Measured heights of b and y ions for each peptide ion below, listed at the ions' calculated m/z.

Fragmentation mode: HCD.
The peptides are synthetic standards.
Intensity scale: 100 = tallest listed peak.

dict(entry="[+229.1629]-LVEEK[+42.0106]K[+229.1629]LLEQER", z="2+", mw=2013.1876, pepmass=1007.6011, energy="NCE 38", msms=[(175.119,54,"y1"),(304.162,8,"y2"),(343.254,100,"b1"),(432.220,41,"y3"),(442.323,40,"b2"),(561.263,13,"y4"),(571.365,28,"b3"),(572.848,3,"y7(2+)"),(614.389,10,"b6(2+)"),(657.901,10,"y8(2+)"),(670.931,12,"b7(2+)"),(674.347,13,"y5"),(700.408,17,"b4"),(722.422,8,"y9(2+)"),(727.473,9,"b8(2+)"),(786.943,3,"y10(2+)"),(787.431,15,"y6"),(791.995,11,"b9(2+)"),(836.478,4,"y11(2+)"),(856.024,5,"b10(2+)"),(870.513,13,"b5"),(920.545,5,"b11(2+)"),(1144.689,7,"y7"),(1227.771,10,"b6"),(1314.794,9,"y8"),(1340.855,4,"b7"),(1443.837,9,"y9"),(1453.939,4,"b8"),(1572.879,10,"y10"),(1671.948,8,"y11"),(1840.083,6,"b11")])

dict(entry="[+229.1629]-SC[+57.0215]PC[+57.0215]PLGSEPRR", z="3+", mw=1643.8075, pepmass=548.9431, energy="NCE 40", msms=[(175.119,32,"y1"),(214.640,19,"y3(2+)"),(317.202,7,"b1"),(351.188,1,"y6(2+)"),(407.730,1,"y7(2+)"),(428.273,12,"y3"),(456.257,8,"y8(2+)"),(477.233,100,"b2"),(536.272,1,"y9(2+)"),(557.315,1,"y4"),(584.798,5,"y10(2+)"),(644.347,4,"y5"),(664.814,2,"y11(2+)"),(701.369,13,"y6"),(734.316,30,"b4"),(735.855,2,"b11(2+)"),(814.453,4,"y7"),(911.506,10,"y8"),(944.453,1,"b6"),(1071.536,1,"y9"),(1168.589,1,"y10"),(1217.549,2,"b9")])

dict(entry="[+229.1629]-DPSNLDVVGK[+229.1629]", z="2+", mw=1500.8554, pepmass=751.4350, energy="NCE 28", msms=[(345.197,100,"b1"),(376.276,9,"y1"),(433.297,37,"y2"),(442.250,4,"b2"),(529.282,4,"b3"),(532.366,24,"y3"),(579.340,7,"y9(2+)"),(631.434,39,"y4"),(643.325,9,"b4"),(746.461,18,"y5"),(756.409,12,"b5"),(859.545,6,"y6"),(871.436,35,"b6"),(970.504,10,"b7"),(973.588,2,"y7"),(1060.620,2,"y8"),(1069.573,11,"b8"),(1126.594,3,"b9"),(1157.673,38,"y9")])

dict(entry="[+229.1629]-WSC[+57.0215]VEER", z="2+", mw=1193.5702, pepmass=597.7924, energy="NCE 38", msms=[(175.119,73,"y1"),(304.162,100,"y2"),(416.250,21,"b1"),(433.204,3,"y3"),(503.282,12,"b2"),(532.273,5,"y4"),(663.312,39,"b3"),(692.303,5,"y5"),(762.381,26,"b4"),(779.335,24,"y6"),(891.423,44,"b5"),(1020.466,15,"b6")])

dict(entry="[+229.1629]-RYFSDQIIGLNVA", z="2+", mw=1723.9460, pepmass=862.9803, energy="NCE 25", msms=[(189.123,3,"y2"),(303.166,5,"y3"),(386.271,2,"b1"),(473.272,3,"y5"),(513.764,4,"b6(2+)"),(570.306,13,"b7(2+)"),(586.356,6,"y6"),(626.848,26,"b8(2+)"),(655.359,27,"b9(2+)"),(711.901,34,"b10(2+)"),(768.922,100,"b11(2+)"),(818.456,78,"b12(2+)"),(827.499,8,"y8"),(898.462,30,"b5"),(1026.521,3,"b6"),(1139.605,10,"b7"),(1252.689,13,"b8"),(1309.710,5,"b9"),(1422.794,5,"b10")])

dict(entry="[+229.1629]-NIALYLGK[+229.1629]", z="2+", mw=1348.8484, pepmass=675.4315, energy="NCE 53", msms=[(344.213,100,"b1"),(376.276,8,"y1"),(433.297,15,"y2"),(457.297,40,"b2"),(528.334,42,"b3"),(546.381,6,"y3"),(641.418,9,"b4"),(709.445,3,"y4")])

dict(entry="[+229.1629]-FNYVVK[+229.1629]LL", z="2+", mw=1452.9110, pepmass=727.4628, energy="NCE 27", msms=[(377.239,29,"b1"),(491.282,15,"b2"),(602.444,22,"y3"),(605.373,59,"b6(2+)"),(654.345,23,"b3"),(661.915,100,"b7(2+)"),(701.512,28,"y4"),(753.413,20,"b4"),(800.581,19,"y5"),(852.482,12,"b5"),(1077.687,23,"y7")])

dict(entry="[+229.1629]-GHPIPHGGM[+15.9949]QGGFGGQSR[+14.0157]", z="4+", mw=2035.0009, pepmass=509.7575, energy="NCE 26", msms=[(189.135,4,"y1"),(202.616,2,"y3(2+)"),(259.638,5,"y5(2+)"),(276.167,8,"y2"),(287.192,2,"b1"),(317.697,14,"b4(2+)"),(328.186,3,"b8(3+)"),(333.172,18,"y6(2+)"),(361.683,3,"y7(2+)"),(377.197,5,"b9(3+)"),(404.225,6,"y3"),(419.884,20,"b10(3+)"),(424.251,18,"b2"),(434.753,3,"b6(2+)"),(438.891,42,"b11(3+)"),(457.898,36,"b12(3+)"),(461.247,21,"y4"),(491.775,4,"b8(2+)"),(518.268,100,"y5"),(525.928,4,"b14(3+)"),(565.292,18,"b9(2+)"),(629.322,6,"b10(2+)"),(634.387,18,"b4"),(657.832,12,"b11(2+)"),(665.337,29,"y6"),(686.343,81,"b12(2+)"),(701.818,14,"y14(2+)"),(722.358,26,"y7"),(759.877,7,"b13(2+)"),(779.379,12,"y8")])

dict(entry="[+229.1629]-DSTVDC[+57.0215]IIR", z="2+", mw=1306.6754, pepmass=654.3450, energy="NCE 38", msms=[(175.119,73,"y1"),(288.203,8,"y2"),(345.197,35,"b1"),(401.287,6,"y3"),(432.229,10,"b2"),(533.277,27,"b3"),(561.318,100,"y4"),(632.345,36,"b4"),(747.372,97,"b5"),(876.461,13,"y7"),(907.403,52,"b6"),(963.493,45,"y8"),(1020.487,27,"b7"),(1133.571,14,"b8")])

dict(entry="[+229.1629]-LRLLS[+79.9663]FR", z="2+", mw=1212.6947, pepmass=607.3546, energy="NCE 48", msms=[(175.119,100,"y1"),(322.187,30,"y2"),(343.254,36,"b1"),(363.265,5,"b4(2+)"),(499.355,16,"b2"),(612.439,5,"b3"),(725.523,5,"b4")])

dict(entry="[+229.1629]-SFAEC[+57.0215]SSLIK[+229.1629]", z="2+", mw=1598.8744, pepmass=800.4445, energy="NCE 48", msms=[(317.202,100,"b1"),(376.276,61,"y1"),(464.271,62,"b2"),(489.360,20,"y2"),(535.308,41,"b3"),(602.444,5,"y3"),(664.350,28,"b4"),(689.476,4,"y4"),(776.508,3,"y5"),(824.381,14,"b5"),(911.413,8,"b6"),(936.539,1,"y6"),(998.445,7,"b7"),(1111.529,2,"b8")])

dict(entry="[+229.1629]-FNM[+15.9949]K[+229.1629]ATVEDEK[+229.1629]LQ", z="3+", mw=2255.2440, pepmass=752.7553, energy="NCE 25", msms=[(698.389,33,"b8(2+)"),(746.461,67,"y4"),(755.902,100,"b9(2+)")])

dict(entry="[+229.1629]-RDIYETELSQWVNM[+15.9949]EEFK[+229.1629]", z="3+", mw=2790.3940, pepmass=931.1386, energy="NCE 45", msms=[(251.153,24,"b2(2+)"),(376.276,100,"y1"),(386.271,20,"b1"),(389.226,5,"b4(2+)"),(453.748,36,"b5(2+)"),(501.298,31,"b2"),(504.272,29,"b6(2+)"),(523.344,78,"y2"),(568.793,75,"b7(2+)"),(614.382,8,"b3"),(625.335,22,"b8(2+)"),(652.387,33,"y3"),(668.851,11,"b9(2+)"),(732.880,10,"b10(2+)"),(777.446,9,"b4"),(781.429,22,"y4"),(906.488,25,"b5"),(1007.536,8,"b6"),(1136.578,47,"b7"),(1249.663,10,"b8"),(1336.695,10,"b9"),(1464.753,4,"b10")])